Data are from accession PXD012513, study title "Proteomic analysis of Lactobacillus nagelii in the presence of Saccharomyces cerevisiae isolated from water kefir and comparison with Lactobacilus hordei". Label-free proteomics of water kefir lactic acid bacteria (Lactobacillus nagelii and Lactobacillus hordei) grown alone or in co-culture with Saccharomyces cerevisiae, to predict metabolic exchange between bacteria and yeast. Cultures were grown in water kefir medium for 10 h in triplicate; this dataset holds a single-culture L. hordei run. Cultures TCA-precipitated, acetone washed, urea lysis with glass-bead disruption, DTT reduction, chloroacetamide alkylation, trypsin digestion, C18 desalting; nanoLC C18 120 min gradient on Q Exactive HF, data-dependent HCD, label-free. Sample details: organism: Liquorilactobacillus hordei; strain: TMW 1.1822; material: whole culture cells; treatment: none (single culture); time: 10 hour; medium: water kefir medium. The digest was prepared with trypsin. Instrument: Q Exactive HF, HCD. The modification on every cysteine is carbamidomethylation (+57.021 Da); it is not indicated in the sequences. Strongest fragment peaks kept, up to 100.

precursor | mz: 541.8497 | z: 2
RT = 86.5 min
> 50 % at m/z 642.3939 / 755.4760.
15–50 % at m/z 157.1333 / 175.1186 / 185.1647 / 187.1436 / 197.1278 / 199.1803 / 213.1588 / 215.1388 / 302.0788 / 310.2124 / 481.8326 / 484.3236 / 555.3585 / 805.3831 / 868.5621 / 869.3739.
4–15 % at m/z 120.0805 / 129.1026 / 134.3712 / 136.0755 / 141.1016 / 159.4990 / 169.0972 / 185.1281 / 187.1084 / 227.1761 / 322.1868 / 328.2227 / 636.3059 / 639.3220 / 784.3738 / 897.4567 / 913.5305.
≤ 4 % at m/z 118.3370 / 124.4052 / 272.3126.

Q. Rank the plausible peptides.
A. LTIISAPLVR
Confidence: 99%

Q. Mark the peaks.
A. [(141.10, "int. AP-CO"), (169.10, "int. AP"), (175.12, "y1"), (185.16, "int. LV-CO"), (187.14, "a2"), (197.13, "b2-H2O"), (199.18, "int. II-CO"), (213.16, "int. LV"), (215.14, "b2"), (227.18, "int. II"), (310.21, "b3-H2O"), (328.22, "b3"), (484.32, "y4"), (555.36, "y5"), (642.39, "y6"), (755.48, "y7"), (868.56, "y8")]

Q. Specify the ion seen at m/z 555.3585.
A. The ion y5 gives the peak at m/z 555.3585; it corresponds to the last 5 residues (APLVR), charge 1+.